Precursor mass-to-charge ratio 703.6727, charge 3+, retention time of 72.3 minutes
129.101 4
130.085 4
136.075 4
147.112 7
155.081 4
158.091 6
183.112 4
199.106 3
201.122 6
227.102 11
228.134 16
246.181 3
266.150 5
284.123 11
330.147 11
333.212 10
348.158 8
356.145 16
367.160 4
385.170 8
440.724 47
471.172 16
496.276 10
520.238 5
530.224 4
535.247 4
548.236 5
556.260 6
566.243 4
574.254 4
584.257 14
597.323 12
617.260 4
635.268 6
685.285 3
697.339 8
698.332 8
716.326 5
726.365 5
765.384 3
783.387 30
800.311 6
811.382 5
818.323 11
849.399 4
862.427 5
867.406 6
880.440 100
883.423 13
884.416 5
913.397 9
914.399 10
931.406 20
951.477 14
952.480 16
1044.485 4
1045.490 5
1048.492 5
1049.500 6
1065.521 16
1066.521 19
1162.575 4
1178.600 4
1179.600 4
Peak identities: 147.112 -> y1+ +K; 246.181 -> y2+ +V; 333.212 -> y3+ +S; 496.276 -> y4+ +Y; 597.323 -> y5+ +T; 726.365 -> y6+ +E; 783.387 -> y7+ +G; 880.440 -> y8+ +P; 440.724 -> y8++; 951.477 -> y9+ +A; 1065.521 -> y10+ +N; 1178.600 -> y11+ +L; 201.122 -> b2+ +IS; 348.158 -> b3+ +M(ox); 574.254 -> b5+ +PE; 818.323 -> b7+ +ED; 931.406 -> b8+ +L; 1044.485 -> b9+ +L; 129.101 -> y1-H2O+; 130.085 -> y1-NH3+; 765.384 -> y7-H2O+; 862.427 -> y8-H2O+; 1048.492 -> y10-NH3+; 183.112 -> b2-H2O+; 330.147 -> b3-H2O+; 685.285 -> b6-H2O+; 800.311 -> b7-H2O+; 867.406 -> b8-CH4SO+; 913.397 -> b8-H2O+; 155.081 -> PG internal; 199.106 -> PE-CO internal; 227.102 -> PE internal; 228.134 -> LN internal; 284.123 -> PGE internal; 356.145 -> PEE internal; 385.170 -> PGET internal; 471.172 -> PEED internal; 548.236 -> PGETY internal; 584.257 -> PEEDL internal; 635.268 -> PGETYS internal; 697.339 -> PEEDLL internal; 136.075 -> imm. Y; 914.399 -> b8-H2O+ iso1; 952.480 -> y9+ iso1; 1045.490 -> b9+ iso1; 1049.500 -> y10-NH3+ iso1; 1066.521 -> y10+ iso1; 1179.600 -> y11+ iso1
Proposed sequence: ISM(ox)PEEDLLNAPGETYSVK - confident
Mods: oxidation on M3 | Molecular formula: C91H145N21O34S | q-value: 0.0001 | Residues whose order the peaks leave open: I1-S2, P4-E5, E6-D7

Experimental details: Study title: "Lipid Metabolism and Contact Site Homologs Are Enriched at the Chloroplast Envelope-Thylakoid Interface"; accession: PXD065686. The sample under study is from Lathyrus oleraceus. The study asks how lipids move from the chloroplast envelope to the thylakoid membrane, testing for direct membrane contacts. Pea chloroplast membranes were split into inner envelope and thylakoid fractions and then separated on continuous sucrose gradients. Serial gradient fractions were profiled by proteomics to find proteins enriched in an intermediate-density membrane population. Digested with trypsin. The measurements were made on Orbitrap Eclipse.